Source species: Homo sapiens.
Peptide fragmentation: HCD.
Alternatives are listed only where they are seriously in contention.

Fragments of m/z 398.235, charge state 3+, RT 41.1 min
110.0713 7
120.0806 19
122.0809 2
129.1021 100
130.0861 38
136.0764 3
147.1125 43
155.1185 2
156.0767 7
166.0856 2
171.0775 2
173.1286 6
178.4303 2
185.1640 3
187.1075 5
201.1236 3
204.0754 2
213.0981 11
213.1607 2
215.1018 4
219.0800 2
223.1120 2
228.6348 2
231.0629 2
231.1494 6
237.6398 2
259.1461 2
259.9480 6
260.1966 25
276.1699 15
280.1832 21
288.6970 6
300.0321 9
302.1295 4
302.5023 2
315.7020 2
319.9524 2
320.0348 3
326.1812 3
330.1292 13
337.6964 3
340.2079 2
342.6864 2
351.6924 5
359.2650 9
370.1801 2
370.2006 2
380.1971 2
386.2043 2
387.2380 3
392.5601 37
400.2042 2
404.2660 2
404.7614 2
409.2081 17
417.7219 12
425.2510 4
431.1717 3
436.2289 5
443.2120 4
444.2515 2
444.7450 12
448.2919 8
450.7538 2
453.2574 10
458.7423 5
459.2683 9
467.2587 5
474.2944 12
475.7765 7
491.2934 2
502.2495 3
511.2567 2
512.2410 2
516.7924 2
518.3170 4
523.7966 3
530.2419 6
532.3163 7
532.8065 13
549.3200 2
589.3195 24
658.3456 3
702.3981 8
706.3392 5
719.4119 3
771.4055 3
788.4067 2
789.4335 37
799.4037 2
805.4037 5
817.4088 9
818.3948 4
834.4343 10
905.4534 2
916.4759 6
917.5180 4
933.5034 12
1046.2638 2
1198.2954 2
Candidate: KFKSLDDVIK
Assignment confidence: very strong
Elemental formula: C55H93N13O16 | Share of listed intensity explained: 69% | Species: Homo sapiens
Labelled peaks:
ion	m/z
imm. F	120.08
y1-H2O	129.10
y1-NH3	130.09
y1	147.11
int SL-CO	173.13
int VI-CO	185.16
int DV-CO	187.11
int SL	201.12
int VI	213.16
int DV	215.10
int DD	231.06
b4-NH3^2	237.64
b2-NH3	259.15
y2	260.20
b2	276.17
int DDV	330.13
b6-NH3^2	351.69
y3	359.27
b3-NH3	387.24
p-NH3^3	392.56
b3	404.27
b7-NH3^2	409.21
b7^2	417.72
int LDDV	443.21
y8-NH3^2	450.75
b8-NH3^2	458.74
y8^2	459.27
b8^2	467.26
y4	474.29
b4	491.29
b9^2	523.80
y9^2	532.81
y5	589.32
y6	702.40
b6	719.41
y7	789.43
b7-NH3	817.41
b7	834.43
b8-NH3	916.48
b8	933.50